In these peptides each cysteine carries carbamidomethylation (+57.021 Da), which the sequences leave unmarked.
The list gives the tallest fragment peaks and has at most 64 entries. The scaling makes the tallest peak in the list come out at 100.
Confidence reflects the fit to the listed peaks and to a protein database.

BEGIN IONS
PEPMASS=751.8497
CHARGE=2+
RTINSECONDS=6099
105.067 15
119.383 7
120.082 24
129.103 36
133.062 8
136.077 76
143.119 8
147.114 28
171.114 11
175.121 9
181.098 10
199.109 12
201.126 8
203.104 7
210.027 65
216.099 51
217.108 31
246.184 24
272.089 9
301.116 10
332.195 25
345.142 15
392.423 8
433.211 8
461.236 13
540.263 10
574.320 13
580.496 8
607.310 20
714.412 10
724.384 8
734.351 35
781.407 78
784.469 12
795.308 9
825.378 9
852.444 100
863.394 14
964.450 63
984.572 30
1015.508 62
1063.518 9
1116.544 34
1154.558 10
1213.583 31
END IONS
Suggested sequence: SSDPTYAGALSFMR - firm
Molecular formula: C65H99N17O22S; Error: -1.5 ppm; Explained intensity: 41%; Cleavages seen: 7 of 13; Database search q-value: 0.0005; Order not shown by the fragments: S1-D3, P4-T5, A9-L10, S11-M13
Annotated peaks:
mz,ion
120.082,imm. F
136.077,imm. Y
171.114,internal-PT-CO
175.121,y1
181.098,internal-PT-H2O
199.109,internal-PT
201.126,internal-LS
272.089,b3-H2O
433.211,internal-PTYA
540.263,y4
607.310,y11 2+
724.384,y6
781.407,y7
852.444,y8
1015.508,y9

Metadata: The protein sample was treated with trypsin for digestion. MS instrument: Q Exactive.